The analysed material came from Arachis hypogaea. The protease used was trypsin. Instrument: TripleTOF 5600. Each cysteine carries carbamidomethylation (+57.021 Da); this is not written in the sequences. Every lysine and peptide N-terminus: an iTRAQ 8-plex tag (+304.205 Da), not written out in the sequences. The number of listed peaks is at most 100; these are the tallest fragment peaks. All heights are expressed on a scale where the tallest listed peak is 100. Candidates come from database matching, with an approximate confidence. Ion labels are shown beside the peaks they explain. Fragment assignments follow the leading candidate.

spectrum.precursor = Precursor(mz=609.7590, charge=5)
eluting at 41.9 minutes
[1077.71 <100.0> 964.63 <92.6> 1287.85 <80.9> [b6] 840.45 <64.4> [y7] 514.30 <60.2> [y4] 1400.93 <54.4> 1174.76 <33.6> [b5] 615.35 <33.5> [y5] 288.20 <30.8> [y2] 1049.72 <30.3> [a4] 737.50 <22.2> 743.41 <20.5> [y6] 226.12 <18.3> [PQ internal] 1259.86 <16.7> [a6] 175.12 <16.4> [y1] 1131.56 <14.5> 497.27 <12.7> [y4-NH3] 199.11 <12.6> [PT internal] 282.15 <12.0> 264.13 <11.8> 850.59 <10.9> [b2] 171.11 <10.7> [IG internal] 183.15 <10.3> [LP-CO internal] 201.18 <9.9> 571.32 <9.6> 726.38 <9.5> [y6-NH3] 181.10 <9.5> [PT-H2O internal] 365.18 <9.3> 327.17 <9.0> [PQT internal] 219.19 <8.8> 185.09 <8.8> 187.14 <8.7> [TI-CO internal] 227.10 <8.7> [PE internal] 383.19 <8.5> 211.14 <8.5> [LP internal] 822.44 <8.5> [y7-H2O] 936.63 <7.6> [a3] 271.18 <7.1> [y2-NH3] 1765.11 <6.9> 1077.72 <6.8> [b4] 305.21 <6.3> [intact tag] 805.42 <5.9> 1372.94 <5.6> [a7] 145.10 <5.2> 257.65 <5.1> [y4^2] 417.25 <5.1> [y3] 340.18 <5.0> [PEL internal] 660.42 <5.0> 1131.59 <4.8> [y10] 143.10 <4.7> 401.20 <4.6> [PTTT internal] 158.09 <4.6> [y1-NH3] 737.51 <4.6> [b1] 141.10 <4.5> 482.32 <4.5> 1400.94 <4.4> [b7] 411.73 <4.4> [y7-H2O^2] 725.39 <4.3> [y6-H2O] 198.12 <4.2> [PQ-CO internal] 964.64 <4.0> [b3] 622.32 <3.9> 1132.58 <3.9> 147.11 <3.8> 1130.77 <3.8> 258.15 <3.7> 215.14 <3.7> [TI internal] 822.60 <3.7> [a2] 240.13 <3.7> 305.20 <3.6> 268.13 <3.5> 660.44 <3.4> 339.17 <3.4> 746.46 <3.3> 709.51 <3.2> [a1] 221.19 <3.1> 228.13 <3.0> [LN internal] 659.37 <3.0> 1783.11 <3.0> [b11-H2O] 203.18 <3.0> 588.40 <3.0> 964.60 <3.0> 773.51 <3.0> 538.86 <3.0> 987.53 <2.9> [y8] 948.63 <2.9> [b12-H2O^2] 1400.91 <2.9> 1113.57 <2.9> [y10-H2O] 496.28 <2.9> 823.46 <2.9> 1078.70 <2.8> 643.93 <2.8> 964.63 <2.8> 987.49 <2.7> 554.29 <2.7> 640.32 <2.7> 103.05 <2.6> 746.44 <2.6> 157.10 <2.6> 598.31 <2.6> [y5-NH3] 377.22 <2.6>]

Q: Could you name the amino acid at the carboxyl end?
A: Arginine, symbol R.

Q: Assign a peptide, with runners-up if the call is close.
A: KLNLPILPTTTIGSFPQTPELR
Confidence: 99%
Runners-up: none

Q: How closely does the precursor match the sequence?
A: The mass error is -10.1 ppm, as the calculated m/z is 609.7652.

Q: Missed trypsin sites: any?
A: 1: after K1.